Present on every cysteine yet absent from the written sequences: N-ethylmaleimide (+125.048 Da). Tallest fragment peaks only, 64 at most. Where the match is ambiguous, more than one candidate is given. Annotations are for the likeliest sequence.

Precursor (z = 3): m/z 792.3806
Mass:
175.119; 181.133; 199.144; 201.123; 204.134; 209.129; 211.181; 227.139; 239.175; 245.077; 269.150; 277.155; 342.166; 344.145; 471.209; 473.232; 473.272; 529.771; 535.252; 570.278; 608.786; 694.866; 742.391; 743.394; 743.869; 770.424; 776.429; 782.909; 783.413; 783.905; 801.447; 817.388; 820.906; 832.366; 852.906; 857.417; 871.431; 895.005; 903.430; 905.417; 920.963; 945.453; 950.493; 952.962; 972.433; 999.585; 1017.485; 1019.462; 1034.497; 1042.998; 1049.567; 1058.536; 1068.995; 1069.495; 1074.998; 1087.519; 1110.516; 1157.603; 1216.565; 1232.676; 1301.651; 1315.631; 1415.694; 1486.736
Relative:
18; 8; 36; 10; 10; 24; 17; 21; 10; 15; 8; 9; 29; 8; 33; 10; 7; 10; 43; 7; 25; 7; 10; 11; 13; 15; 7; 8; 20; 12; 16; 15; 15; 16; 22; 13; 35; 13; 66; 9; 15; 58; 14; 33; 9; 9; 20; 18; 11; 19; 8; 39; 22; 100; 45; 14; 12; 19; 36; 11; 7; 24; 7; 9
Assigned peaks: 204.134 y2 +GK, 1087.519 y8, 1301.651 y10 +TL, 1415.694 y11 +N, 1486.736 y12 +A, 743.869 y12^2+, 817.388 y13^2+ +M(+15.99), 852.906 y14^2+ +A, 903.430 y15^2+ +T, 952.962 y16^2+ +V, 1017.485 y17^2+ +E, 1074.998 y18^2+ +D, 1110.516 y19^2+ +A, 227.139 b2 +(+42.01)-LA, 342.166 b3 +D, 471.209 b4 +E, 570.278 b5 +V, 820.906 y14-64^2+, 871.431 y15-64^2+, 920.963 y16-64^2+, 1042.998 y18-64^2+, 209.129 b2-18, 199.144 a2, 201.123 internal-VT, 245.077 internal-DE, 344.145 internal-DEV
Sequence: (+42.01)-LADEVTAM(+15.99)ANTLCELRQEGK
Probability correct: 0.65
Lower-ranked matches: anything else, probability 0.35
Observed mass: 2374.120 Da

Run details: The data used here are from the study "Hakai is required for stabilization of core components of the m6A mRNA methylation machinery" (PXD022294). Sample species: Drosophila melanogaster. The study asks how the E3 ubiquitin ligase Hakai contributes to the m6A mRNA methyltransferase complex in Drosophila S2R+ cells. Proteome analyses compared Hakai-depleted cells with lacZ dsRNA control cells using SILAC forward and reverse label swaps, and label-free proteomes were acquired for control knockdowns. The peptides come from proteins digested with trypsin. Fragmentation: HCD; instrument: Q Exactive Plus.